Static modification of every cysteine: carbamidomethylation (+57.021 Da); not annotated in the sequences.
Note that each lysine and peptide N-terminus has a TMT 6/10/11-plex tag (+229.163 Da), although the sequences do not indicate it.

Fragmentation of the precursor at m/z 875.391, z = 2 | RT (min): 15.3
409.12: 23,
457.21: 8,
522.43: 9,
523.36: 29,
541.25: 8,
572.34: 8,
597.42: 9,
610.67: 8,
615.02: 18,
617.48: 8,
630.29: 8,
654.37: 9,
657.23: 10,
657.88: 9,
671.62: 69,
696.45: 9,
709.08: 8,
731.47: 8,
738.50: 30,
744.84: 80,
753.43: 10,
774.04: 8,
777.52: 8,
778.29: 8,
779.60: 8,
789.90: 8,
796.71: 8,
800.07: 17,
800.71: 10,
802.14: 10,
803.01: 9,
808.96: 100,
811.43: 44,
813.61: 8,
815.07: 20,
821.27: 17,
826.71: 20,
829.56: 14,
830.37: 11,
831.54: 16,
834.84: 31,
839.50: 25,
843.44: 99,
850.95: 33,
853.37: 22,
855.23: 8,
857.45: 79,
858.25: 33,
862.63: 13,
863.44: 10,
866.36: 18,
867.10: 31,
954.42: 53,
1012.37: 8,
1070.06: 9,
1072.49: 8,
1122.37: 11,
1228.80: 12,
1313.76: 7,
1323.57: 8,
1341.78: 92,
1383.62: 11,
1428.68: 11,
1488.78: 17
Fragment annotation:
409.12 → y3 +M(+15.99)QD
522.43 → y4 +I
1012.37 → y8
1383.62 → y12
523.36 → b3 +HGV
738.50 → b5 +SQ
839.50 → b6 +T
954.42 → b7 +D
615.02 → b9++ +CN
1341.78 → b10 +I
671.62 → b10++
1488.78 → b11 +M(+15.99)
744.84 → b11++
808.96 → b12++ +Q
778.29 → y6-H2O
1122.37 → y9-H2O
1323.57 → b10-H2O
1313.76 → a10
866.36 → p-H2O++
Proposed peptides:
  HGVSQTDCNIM(+15.99)QD | 99%
Mods: oxidation on M11
Matched intensity: 45%
Bond coverage: 9 of 12
From protein: Chromodomain-helicase-DNA-binding protein 8 (CHD8, Q9HCK8)
Residues: 1940-1952
Species: Homo sapiens
Measured neutral mass: 1748.767 Da
Peptide ends: one end was not made by the enzyme

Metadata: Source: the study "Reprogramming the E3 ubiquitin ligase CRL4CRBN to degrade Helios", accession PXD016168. Material from Homo sapiens was analysed. Recorded for this sample: run type: fraction series; strain: Jurkat; material: cells; health: T-cell acute lymphoblastic leukemia cell line; time: 4 hours; tmt channels: vehicle (DMSO) x3, ALV1 1 µM, ALV2 1 µM; fraction: 18. The digestion used trypsin. The instrument in this experiment was Orbitrap Fusion Lumos; ions were fragmented by CID. Low-resolution MS/MS; allow 0.5 m/z on fragment masses.